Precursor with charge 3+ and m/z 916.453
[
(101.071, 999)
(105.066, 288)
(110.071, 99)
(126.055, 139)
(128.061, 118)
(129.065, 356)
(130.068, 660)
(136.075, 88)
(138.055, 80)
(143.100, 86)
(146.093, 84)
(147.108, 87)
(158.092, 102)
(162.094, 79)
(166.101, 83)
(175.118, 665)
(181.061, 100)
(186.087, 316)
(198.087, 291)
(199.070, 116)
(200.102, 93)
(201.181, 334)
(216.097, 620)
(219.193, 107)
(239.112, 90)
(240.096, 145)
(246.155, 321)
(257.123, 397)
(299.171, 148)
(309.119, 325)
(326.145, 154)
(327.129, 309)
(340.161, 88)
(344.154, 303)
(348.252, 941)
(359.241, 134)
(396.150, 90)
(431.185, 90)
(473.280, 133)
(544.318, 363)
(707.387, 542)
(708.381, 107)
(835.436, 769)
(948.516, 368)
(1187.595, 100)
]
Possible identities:
- QSQSQSQAQGLGQSQQQIQYANIAR	highly likely
PTMs: none
Bond coverage: 11 of 24
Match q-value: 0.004
Measured neutral mass: 2746.337 Da
Order not shown by the fragments: Q1-S2, Q5-Q17
Ion assignments: 101.071 a1 | 835.436 y7 | 175.118 y1 | 216.097 b2 | 707.387 y6 | 257.123 internal QQ | 948.516 y8 | 544.318 y5 | 246.155 y2 | 186.087 internal QG | 327.129 b3-NH3 | 344.154 b3 | 198.087 b2-H2O | 326.145 b3-H2O | 299.171 internal QGL | 359.241 y3 | 473.280 y4 | 199.070 b2-NH3 | 158.092 y1-NH3 | 1187.595 y10-NH3 | 200.102 internal QA | 431.185 b4 | 136.075 imm(Y)

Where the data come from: The origin of the sample is Drosophila melanogaster. Experimental condition: material: male reproductive system (testis, accessory gland, ejaculatory duct, ejaculatory bulb); extract: TiO2 phosphopeptide enrichment; mixed conditions: Wolbachia wMel-infected and uninfected males, 3 replicates each. Peptides were produced with trypsin as the protease. Recorded with HCD fragmentation (instrument: Q Exactive HF).